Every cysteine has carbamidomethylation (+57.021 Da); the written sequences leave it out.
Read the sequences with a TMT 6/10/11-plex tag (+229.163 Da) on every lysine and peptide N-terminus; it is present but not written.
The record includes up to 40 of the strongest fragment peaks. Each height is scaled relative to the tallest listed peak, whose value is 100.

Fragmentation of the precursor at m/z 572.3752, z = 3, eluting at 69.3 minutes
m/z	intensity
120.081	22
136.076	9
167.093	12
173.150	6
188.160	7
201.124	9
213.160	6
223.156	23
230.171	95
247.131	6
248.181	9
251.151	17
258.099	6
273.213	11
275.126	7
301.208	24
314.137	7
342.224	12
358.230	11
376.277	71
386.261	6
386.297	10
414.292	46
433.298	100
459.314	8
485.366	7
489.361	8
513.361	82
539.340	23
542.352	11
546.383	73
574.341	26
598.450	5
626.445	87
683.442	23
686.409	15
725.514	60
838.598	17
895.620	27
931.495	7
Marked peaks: 213.160 internal IV, 223.156 internal HL-CO, 230.171 cleaved tag, 247.131 internal HH-CO, 251.151 internal HL, 273.213 a1, 275.126 internal HH, 301.208 b1, 342.224 y4++, 376.277 y1, 386.297 a2, 414.292 b2, 433.298 y2, 485.366 a3, 513.361 b3, 546.383 y3, 598.450 a4, 626.445 b4, 683.442 y4, 725.514 b5, 838.598 b6, 895.620 b7
Sequences that fit:
- AIVIVLGHHLGK [99%]
Modified residues: only the fixed ones
Calculated mass: 1714.1023 Da
Error: +0.8 ppm
Share of listed intensity explained: 80%
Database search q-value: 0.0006
Cleavage: one end was not made by the enzyme
Order taken from the database: none

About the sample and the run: Sample organism: Mus musculus. Experimental condition: material: liver. Protease for the digest: trypsin. MS instrument: Q Exactive HF.